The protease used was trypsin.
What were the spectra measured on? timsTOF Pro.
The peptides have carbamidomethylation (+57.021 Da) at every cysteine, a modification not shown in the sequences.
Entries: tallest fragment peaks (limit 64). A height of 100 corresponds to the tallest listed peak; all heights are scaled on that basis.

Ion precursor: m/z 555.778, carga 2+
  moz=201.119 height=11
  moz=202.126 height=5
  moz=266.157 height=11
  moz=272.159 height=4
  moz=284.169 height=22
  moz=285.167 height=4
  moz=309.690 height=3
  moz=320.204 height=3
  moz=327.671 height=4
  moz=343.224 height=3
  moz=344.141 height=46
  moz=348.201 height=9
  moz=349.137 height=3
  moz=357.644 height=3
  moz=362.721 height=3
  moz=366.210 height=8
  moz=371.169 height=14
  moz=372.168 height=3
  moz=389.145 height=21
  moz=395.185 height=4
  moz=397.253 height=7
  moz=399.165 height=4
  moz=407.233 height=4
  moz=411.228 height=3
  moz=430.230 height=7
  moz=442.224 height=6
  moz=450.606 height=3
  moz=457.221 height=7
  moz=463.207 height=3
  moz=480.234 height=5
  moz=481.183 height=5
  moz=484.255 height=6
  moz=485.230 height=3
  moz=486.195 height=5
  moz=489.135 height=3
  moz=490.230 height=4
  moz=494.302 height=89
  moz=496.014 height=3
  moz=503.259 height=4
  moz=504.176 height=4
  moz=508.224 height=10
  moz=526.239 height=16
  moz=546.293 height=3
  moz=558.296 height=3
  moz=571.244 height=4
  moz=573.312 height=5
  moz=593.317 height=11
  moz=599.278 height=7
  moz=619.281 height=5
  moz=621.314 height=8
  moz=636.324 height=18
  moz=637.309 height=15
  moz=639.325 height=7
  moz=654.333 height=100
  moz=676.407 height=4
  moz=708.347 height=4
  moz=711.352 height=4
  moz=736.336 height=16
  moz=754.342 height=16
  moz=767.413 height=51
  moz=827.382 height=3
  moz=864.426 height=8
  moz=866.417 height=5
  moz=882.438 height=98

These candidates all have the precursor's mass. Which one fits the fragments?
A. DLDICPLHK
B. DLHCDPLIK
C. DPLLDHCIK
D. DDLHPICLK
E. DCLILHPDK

(A)
The counts of b and y ions that match are 10 for A, 1 for B, 0 for C, 2 for D and 1 for E.

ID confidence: 0.99
Peaks accounted for:
a2	201.119
y2-H2O	266.157
y2	284.169
y5++	327.671
b3	344.141
PLH internal	348.201
ICP internal	371.169
DIC internal	389.145
y3	397.253
b4	457.221
ICPL internal	484.255
DICP internal	486.195
y4	494.302
CPLH internal	508.224
y5-NH3	637.309
y5	654.333
y6	767.413
b7	827.382
y7-H2O	864.426
y7	882.438